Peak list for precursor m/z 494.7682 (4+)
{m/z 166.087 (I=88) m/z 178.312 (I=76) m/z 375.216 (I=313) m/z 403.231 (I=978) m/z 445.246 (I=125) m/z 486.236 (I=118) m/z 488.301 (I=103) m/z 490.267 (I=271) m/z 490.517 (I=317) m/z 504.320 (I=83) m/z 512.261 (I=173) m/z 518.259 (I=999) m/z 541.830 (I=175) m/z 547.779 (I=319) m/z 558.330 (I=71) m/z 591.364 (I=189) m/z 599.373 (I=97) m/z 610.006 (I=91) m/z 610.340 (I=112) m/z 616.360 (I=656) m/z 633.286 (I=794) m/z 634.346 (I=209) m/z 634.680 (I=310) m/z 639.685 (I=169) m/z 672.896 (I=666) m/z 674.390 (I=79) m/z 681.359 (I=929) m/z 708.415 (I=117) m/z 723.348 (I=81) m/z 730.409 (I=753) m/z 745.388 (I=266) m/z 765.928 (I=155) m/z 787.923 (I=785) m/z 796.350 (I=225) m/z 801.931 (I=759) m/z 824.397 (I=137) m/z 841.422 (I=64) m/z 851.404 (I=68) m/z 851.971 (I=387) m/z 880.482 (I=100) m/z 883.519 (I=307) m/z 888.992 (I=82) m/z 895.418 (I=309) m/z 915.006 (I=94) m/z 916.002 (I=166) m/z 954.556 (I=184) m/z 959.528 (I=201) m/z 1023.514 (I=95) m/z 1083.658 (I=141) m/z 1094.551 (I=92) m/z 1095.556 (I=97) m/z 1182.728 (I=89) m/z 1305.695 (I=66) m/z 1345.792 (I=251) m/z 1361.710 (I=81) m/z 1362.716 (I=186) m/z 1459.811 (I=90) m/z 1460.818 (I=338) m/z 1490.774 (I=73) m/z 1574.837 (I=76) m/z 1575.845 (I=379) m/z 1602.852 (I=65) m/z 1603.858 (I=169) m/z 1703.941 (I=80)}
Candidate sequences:
1. EAGKDDYVKALPGQLKPF | almost certain
Mods: none
Precursor mass error: +1.1 ppm
Explained intensity: 85%
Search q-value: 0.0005
Observed mass: 1975.044 Da
Stretches of unproven order: L11-G13, K16-P17
Annotated peaks: 166.087 is y1; 504.320 is y4; 599.373 is y11++; 375.216 is z3; 488.301 is z4; 616.360 is z5; 883.519 is z8; 954.556 is z9; 541.830 is z10++; 591.364 is z11++; 672.896 is z12++; 1459.811 is z13; 730.409 is z13++; 1574.837 is z14; 787.923 is z14++; 851.971 is z15++; 880.482 is z16++; 916.002 is z17++; 403.231 is c4; 518.259 is c5; 633.286 is c6; 796.350 is c7; 895.418 is c8; 1023.514 is c9; 512.261 is c9++; 1094.551 is c10; 547.779 is c10++; 1361.710 is c13; 681.359 is c13++; 745.388 is c14++; 1602.852 is c15; 801.931 is c15++; 610.006 is c17+++; 915.006 is y17-H2O++; 674.390 is z6+H; 1083.658 is z10+H; 1182.728 is z11+H; 1345.792 is z12+H; 1460.818 is z13+H; 1575.845 is z14+H; 1703.941 is z15+H; 490.267 is precursor-H2O++++; 490.517 is precursor-NH3++++; 610.340 is c17+++ isotope; 1095.556 is c10 isotope

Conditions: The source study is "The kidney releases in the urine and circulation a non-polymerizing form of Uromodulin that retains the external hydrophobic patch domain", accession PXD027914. Source organism: Homo sapiens. Conditions of this sample: method: Orbitrap Fusion Lumos, chymotrypsin digest, EThcD. Proteolysis: chymotrypsin. For these spectra the fragmentation method was EThcD.